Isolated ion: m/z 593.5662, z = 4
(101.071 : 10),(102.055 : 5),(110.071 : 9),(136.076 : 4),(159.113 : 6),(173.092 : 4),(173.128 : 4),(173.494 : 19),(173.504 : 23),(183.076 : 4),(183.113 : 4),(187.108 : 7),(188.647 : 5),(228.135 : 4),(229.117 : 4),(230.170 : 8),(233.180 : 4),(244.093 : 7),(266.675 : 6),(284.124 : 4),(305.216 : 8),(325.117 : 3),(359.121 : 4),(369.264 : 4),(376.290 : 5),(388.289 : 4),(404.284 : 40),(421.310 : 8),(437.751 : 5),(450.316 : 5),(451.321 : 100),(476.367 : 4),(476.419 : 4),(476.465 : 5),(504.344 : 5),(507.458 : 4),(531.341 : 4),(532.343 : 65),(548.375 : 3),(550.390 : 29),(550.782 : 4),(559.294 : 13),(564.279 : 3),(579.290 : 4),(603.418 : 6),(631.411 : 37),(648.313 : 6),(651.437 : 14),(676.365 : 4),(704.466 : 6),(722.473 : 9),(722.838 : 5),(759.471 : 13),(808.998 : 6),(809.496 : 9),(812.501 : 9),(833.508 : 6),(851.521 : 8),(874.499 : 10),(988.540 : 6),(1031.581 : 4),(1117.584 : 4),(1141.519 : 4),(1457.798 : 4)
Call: [TMTpro]-VQVQDNEGC[Carbamidomethyl]SVEATVK[TMTpro]
P(correct): 99%
Chemical formula: C87[13C]14H169N23[15N]4O35S
Cleavages seen: 12 of 15
Source protein: Filamin-A (Flna, Q8BTM8)
Location: 709-724
Stretches of unproven order: G8-V11
Peak identities: imm. Q = 101.071 | imm. E = 102.055 | internal-SV-CO = 159.113 | internal-AT = 173.092 | internal-SV = 187.108 | internal-QV = 228.135 | internal-VE = 229.117 | internal-QD = 244.093 | intact tag = 305.216 | internal-DNE = 359.121 | a1 = 376.290 | b1 = 404.284 | y1 = 451.321 | a2 = 504.344 | b2 = 532.343 | y2 = 550.390 | a3 = 603.418 | b3 = 631.411 | y3 = 651.437 | y4-H2O = 704.466 | y4 = 722.473 | b4 = 759.471 | y5-H2O = 833.508 | y5 = 851.521 | b5 = 874.499 | b6 = 988.540 | b7 = 1117.584

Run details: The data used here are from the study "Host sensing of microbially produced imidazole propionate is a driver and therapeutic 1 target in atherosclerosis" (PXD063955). Organism(s): Mus musculus. Protease used: trypsin. Which instrument and fragmentation? Orbitrap Fusion and HCD.